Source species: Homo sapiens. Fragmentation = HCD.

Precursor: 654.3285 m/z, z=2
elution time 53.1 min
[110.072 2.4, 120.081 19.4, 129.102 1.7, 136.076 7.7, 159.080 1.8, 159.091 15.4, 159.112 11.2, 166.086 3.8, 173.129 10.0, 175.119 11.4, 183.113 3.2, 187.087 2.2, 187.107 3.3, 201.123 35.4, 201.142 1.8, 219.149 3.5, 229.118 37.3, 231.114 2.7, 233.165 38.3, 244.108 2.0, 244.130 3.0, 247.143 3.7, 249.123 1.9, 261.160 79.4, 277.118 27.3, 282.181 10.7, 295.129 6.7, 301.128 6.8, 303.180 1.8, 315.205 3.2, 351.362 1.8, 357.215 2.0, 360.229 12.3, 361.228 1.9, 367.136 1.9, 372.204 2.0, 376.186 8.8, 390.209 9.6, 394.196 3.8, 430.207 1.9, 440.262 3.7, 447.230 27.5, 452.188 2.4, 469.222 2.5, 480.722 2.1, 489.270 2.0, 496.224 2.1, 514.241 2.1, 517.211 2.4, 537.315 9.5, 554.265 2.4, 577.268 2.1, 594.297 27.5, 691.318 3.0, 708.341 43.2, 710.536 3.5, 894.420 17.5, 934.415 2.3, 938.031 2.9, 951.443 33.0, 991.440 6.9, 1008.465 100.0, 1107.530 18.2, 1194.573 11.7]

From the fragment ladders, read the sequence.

The precursor at m/z 654.3285, charge 2+, has a neutral mass of 1306.642 Da.

The y ions, taken from the C-terminus, build up from water plus a proton (19.018):
y1 175.119: +156.101 = R
y2 303.180: +128.061 = Q
y3 390.209: +87.029 = S
y4 447.230: +57.021 = G
y5 594.297: +147.067 = F
y6 708.341: +114.044 = N
y7 894.420: +186.079 = W
y8 951.443: +57.023 = G
y9 1008.465: +57.022 = G
y10 1107.530: +99.065 = V
y11 1194.573: +87.043 = S
Gap from the last y ion to MH+: 113.08 = L/I

b ladder as read from the N-terminus, with a proton (1.007) as the base:
b2 201.123: +200.116 = a gap (could be L/I + S, or T + V, in either order)
b? 357.215: +156.092 = a gap (could be R, or G + V, in either order)

The peptide matched here is LSVGGWNFGSQR; its mass is calculated as 1306.642 Da. Caveat: nothing in these steps tells L from I.

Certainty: very strong
Labelled peaks:
175.119: y1 +R
303.180: y2 +Q
390.209: y3 +S
447.230: y4 +G
594.297: y5 +F
708.341: y6 +N
894.420: y7 +W
951.443: y8 +G
1008.465: y9 +G
1107.530: y10 +V
554.265: y10^2
1194.573: y11 +S
201.123: b2 +LS
357.215: b4 +VG
430.207: y4-NH3
577.268: y5-NH3
691.318: y6-NH3
934.415: y8-NH3
991.440: y9-NH3
496.224: y9-NH3^2
183.113: b2-H2O
282.181: b3-H2O
173.129: a2
159.112: internal SV-CO
187.107: internal SV
244.108: internal GW
244.130: internal SVG
301.128: internal WN
120.081: immonium F
159.091: immonium W